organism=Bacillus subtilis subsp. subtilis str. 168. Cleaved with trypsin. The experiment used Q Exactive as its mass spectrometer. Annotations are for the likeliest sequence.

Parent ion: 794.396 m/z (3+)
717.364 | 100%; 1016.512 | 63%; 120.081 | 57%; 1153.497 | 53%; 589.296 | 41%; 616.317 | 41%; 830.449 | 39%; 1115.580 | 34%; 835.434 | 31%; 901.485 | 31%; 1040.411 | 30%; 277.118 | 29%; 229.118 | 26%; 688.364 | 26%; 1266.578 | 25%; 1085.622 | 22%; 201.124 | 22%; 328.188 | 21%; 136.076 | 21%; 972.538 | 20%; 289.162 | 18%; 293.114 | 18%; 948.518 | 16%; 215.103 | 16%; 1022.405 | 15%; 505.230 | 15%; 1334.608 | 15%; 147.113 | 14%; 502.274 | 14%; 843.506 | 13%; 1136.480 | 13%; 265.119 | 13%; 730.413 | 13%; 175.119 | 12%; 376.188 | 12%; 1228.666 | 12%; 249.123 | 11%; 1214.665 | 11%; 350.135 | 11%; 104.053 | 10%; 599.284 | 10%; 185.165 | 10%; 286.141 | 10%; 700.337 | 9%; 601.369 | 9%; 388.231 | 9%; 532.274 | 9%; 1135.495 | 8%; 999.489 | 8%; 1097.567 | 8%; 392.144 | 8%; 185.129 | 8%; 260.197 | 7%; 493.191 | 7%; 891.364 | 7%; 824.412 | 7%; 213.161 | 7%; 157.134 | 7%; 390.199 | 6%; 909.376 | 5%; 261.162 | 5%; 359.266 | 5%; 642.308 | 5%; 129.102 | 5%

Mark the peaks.
175.12: y1 +R | 289.16: y2 +N | 388.23: y3 +V | 502.27: y4 +N | 616.32: y5 +N | 717.36: y6 +T | 830.45: y7 +L | 901.49: y8 +A | 1016.51: y9 +D | 1115.58: y10 +V | 1228.67: y11 +I | 293.11: b2 +YE | 350.14: b3 +G | 909.38: b9 | 1040.41: b10 +M | 1153.50: b11 +I | 1266.58: b12 +I | 700.34: y6-NH3 | 999.49: y9-NH3 | 1097.57: y10-H2O | 891.36: b9-H2O | 1022.41: b10-H2O | 1135.50: b11-H2O | 1136.48: b11-NH3 | 265.12: a2 | 157.13: internal AL-CO | 185.13: internal AL | 185.17: internal IV-CO | 213.16: internal IV | 215.10: internal VD | 286.14: internal VDA | 328.19: internal IVD | 104.05: M immonium | 120.08: F immonium | 136.08: Y immonium

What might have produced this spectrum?
* YEGFGPNGSMIIVDALTNNVNR (0.90)